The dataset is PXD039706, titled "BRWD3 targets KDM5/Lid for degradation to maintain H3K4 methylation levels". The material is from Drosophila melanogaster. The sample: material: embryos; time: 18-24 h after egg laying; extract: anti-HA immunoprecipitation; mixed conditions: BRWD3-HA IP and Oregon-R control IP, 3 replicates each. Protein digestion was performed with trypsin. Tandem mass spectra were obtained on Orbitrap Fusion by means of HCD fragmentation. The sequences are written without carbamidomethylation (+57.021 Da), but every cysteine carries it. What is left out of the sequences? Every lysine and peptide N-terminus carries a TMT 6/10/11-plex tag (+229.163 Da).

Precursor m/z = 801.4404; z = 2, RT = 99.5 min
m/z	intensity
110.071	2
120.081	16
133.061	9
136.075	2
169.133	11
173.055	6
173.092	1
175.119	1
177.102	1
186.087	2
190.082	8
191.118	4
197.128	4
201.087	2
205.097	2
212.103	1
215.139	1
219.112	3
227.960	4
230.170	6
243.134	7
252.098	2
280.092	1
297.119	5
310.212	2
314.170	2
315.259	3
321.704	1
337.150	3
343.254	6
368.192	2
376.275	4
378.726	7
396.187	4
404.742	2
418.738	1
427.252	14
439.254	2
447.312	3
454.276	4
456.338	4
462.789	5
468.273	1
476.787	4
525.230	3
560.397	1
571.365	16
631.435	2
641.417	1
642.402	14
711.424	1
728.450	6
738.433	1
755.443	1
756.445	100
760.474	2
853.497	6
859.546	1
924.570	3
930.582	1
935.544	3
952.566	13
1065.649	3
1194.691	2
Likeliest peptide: ILDANPVLEAFGN (prob. 99%)
Elemental formula: C70[13C]4H117N16[15N]O22
Theoretical neutral mass: 1600.8664 Da
Precursor error: -0.1 ppm
Share of listed intensity explained: 76%
Protein: Myosin heavy chain 95F (jar, Q01989)
Position in protein: 182-194
Protein's organism: Drosophila melanogaster
Precursor neutral mass: 1600.866 Da
Cleavage: one end was not made by the enzyme
Order not fixed by the main ion series: none
Interpreted peaks: 120.081 F immonium, 133.061 y1, 169.133 int PV-CO, 173.055 y2-NH3, 173.092 int EA-CO, 177.102 int FG-CO, 186.087 int AN, 190.082 y2, 191.118 int AF-CO, 197.128 int PV, 201.087 int EA, 205.097 int FG, 212.103 int NP, 215.139 int LE-CO, 219.112 int AF, 230.170 cleaved tag, 243.134 int LE, 310.212 int PVL, 314.170 int LEA, 315.259 a1, 337.150 y3, 343.254 b1, 439.254 int PVLE, 456.338 b2, 571.365 b3, 642.402 b4, 728.450 a5, 738.433 b5-H2O, 756.445 b5, 853.497 b6, 924.570 a7, 935.544 b7-NH3, 952.566 b7, 1065.649 b8, 1194.691 b9